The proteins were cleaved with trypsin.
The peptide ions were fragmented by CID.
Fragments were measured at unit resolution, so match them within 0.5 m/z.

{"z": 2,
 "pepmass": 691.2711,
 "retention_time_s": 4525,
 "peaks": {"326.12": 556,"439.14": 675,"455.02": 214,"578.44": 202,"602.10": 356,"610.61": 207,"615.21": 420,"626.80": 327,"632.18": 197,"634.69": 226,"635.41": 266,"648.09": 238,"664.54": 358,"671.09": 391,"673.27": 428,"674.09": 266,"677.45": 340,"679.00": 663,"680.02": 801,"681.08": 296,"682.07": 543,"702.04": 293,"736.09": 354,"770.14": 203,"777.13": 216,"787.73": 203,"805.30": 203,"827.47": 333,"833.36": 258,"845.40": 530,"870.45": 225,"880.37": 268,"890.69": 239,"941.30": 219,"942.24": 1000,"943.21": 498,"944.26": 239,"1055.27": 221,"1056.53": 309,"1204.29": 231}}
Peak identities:
* 455.02 = y3+
* 615.21 = y4+
* 680.02 = b5+
* 681.08 = b5+ isotope
* 682.07 = p-H2O++
* 702.04 = y5+
* 833.36 = y6+
Peptide: FQSWMSC[+57.0215]YLC[+57.0215]
Estimated probability: 0.90
Chemical formula: C61H84N14O17S3
Backbone bonds with an ion: 4 of 9
Observed mass: 1380.528 Da
Order not shown by the fragments: F1-W4, Y8-C10